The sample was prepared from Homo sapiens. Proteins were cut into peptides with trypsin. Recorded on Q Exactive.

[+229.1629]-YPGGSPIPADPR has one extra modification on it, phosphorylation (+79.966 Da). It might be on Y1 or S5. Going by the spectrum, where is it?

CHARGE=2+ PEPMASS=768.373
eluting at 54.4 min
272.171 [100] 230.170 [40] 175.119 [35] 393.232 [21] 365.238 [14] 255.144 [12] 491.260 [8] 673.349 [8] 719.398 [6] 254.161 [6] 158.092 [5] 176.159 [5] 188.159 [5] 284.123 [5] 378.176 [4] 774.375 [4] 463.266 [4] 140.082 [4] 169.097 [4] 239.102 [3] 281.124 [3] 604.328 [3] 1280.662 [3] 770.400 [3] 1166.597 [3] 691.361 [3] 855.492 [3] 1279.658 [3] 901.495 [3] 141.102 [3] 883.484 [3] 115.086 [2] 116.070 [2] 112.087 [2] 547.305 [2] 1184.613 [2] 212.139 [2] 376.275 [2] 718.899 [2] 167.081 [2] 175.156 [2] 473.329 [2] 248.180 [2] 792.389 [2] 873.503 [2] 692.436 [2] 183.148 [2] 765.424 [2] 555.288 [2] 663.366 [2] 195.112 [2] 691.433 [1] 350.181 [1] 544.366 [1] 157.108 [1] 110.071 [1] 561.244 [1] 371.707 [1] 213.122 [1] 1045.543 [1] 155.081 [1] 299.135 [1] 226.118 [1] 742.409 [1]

The site is S5, that is, [+229.1629]-YPGGS[+79.9663]PIPADPR. b1 at 393.232, b3 at 547.305 and b4 at 604.328: consistent with S5, not with Y1.

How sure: very strong
Marked peaks:
112.09	imm R-NH3
141.10	internal PA-CO
155.08	internal PG
157.11	y1-H2O
158.09	y1-NH3
169.10	internal PA
175.12	y1
230.17	tag ion
254.16	y2-H2O
255.14	y2-NH3
272.17	y2
284.12	internal PAD
365.24	a1
393.23	b1
547.31	b3
555.29	y5
604.33	b4
673.35	b5-H3PO4
765.42	y7
770.40	b6-H3PO4
883.48	b7-H3PO4
1045.54	y11-H3PO4
1166.60	b10-H3PO4